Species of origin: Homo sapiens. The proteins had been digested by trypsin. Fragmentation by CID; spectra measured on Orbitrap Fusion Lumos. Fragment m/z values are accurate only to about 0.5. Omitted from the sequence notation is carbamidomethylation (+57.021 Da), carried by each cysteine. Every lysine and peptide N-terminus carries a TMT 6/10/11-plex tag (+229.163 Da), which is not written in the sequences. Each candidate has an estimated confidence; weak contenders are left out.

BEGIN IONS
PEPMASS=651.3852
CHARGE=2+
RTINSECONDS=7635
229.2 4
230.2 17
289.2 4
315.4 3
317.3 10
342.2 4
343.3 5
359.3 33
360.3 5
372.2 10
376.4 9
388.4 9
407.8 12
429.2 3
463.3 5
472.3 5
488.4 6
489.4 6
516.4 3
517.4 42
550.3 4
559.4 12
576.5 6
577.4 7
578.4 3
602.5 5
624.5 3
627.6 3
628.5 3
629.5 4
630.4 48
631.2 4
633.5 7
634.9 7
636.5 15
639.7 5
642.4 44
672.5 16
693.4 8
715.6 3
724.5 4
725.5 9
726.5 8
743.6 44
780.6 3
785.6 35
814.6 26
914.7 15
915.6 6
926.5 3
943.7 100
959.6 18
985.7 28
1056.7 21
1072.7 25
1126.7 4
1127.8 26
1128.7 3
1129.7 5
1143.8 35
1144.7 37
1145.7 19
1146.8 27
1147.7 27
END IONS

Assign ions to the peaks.
359.3 → y3
488.4 → y4
559.4 → y5
672.5 → y6
785.6 → y7
914.7 → y8
985.7 → y9
317.3 → b1
388.4 → b2
517.4 → b3
630.4 → b4
743.6 → b5
814.6 → b6
943.7 → b7
1056.7 → b8
1127.8 → b9
229.2 → y2-NH3
725.5 → b5-H2O
602.5 → a4
715.6 → a5
642.4 → parent-H2O 2+
1128.7 → b9 M+1

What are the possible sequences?
SAEILAEIAR
Probability: 99%

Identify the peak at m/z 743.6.
The ion observed at m/z 743.6 is b5. It represents the first 5 residues (SAEIL), charge 1+.

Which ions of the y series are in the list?
y3, y4, y5, y6, y7, y8 and y9.

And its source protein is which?
Anamorsin (CIAPIN1, Q6FI81), residues 76 to 85.

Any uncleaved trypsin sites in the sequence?
No missed cleavages.